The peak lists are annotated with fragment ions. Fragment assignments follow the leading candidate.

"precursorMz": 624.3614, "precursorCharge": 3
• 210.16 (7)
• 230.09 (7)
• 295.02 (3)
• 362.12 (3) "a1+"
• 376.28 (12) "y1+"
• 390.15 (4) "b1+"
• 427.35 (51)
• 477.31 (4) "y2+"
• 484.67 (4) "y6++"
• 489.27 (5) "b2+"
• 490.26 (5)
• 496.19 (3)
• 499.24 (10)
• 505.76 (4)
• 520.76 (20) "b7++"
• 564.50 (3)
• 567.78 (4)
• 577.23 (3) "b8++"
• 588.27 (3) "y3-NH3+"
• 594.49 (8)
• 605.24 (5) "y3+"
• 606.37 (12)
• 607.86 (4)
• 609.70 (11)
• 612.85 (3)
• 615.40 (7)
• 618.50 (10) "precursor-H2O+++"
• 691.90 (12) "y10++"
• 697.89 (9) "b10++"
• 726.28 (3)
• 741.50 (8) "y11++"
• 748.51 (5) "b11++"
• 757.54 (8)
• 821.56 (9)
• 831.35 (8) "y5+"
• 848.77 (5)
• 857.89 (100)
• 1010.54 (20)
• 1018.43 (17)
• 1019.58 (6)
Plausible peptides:
#1 (+229.16)-C(+57.02)VSTLLDLIQTK(+229.16), carrying a sodium ion in place of a proton (+21.982 Da) at an undetermined site, probability 90%
Neutral mass: 1870.062 Da

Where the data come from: Sample organism: Homo sapiens. Sample conditions: material: cells (streptavidin-enriched proximity-labeled proteins); genotype: doxycycline-inducible AT1R-APEX overexpression; extract: biotin-streptavidin enrichment; method: TMT multiplexed labeling, Orbitrap. The sample was digested using trypsin. How were the ions fragmented? By CID. MS2 resolution: low (0.5 m/z tolerance).